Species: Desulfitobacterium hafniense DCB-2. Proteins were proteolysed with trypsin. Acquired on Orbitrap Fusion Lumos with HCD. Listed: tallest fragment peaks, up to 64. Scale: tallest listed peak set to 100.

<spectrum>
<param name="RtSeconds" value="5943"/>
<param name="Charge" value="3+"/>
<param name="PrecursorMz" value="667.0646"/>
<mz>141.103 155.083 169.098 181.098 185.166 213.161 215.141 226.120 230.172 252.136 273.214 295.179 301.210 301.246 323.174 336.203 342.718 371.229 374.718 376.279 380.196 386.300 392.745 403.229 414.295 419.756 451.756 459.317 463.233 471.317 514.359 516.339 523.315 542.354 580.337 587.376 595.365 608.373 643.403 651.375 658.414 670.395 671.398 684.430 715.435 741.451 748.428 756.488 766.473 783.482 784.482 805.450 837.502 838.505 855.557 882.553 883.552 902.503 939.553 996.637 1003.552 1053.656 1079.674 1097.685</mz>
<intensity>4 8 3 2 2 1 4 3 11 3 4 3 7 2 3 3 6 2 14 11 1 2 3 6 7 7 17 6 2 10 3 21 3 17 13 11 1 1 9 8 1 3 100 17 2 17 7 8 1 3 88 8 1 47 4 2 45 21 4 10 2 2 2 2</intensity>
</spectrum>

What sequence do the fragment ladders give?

The uncharged mass of the precursor at m/z 667.0646 (3+) is 1998.172 Da.

Beginning at water plus a proton (19.018), read the y ions from the C-terminus:
y1 376.279: +357.261 = K(+229.16)
y2 523.315: +147.036 = M(+15.99)
y3 580.337: +57.022 = G
y4 651.375: +71.038 = A
y5 748.428: +97.053 = P
y6 805.450: +57.022 = G
y7 902.503: +97.053 = P
y8 1003.552: +101.049 = T
From the last y ion up to MH+: 995.63 = a gap, not read here

b series (read from the N-terminus; start 1.007, a proton):
b1 301.210: +300.203 = A with the terminal +229.16
b2 414.295: +113.085 = L/I
b3 471.317: +57.022 = G
b4 542.354: +71.037 = A
b5 671.398: +129.044 = E
b6 784.482: +113.084 = L/I
b7 883.552: +99.070 = V
b8 996.637: +113.085 = L/I
b9 1097.685: +101.048 = T

Answer: the peptide is (tmt)-ALGAELVLTPGPAGM(ox)K(tmt), with calculated mass 1998.159 Da. The mass differences alone cannot distinguish L from I.

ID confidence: 99%
Interpreted peaks:
mz,ion
141.103,PA-CO internal
155.083,PG internal
169.098,PA internal
185.166,LV-CO internal
213.161,LV internal
215.141,LT internal
226.120,GPA internal
230.172,intact tag
252.136,PGP internal
273.214,a1
301.210,b1
323.174,PGPA internal
342.718,y5-CH4SO^2
371.229,y6-CH4SO^2
374.718,y5^2
376.279,y1
380.196,PGPAG internal
386.300,a2
403.229,y6^2
414.295,b2
419.756,y7-CH4SO^2
451.756,y7^2
459.317,y2-CH4SO
471.317,b3
514.359,a4
516.339,y3-CH4SO
523.315,y2
542.354,b4
580.337,y3
587.376,y4-CH4SO
643.403,a5
651.375,y4
671.398,b5
684.430,y5-CH4SO
741.451,y6-CH4SO
748.428,y5
756.488,a6
766.473,b6-H2O
784.482,b6
805.450,y6
838.505,y7-CH4SO
855.557,a7
883.552,b7
902.503,y7
939.553,y8-CH4SO
996.637,b8
1003.552,y8
1079.674,b9-H2O
1097.685,b9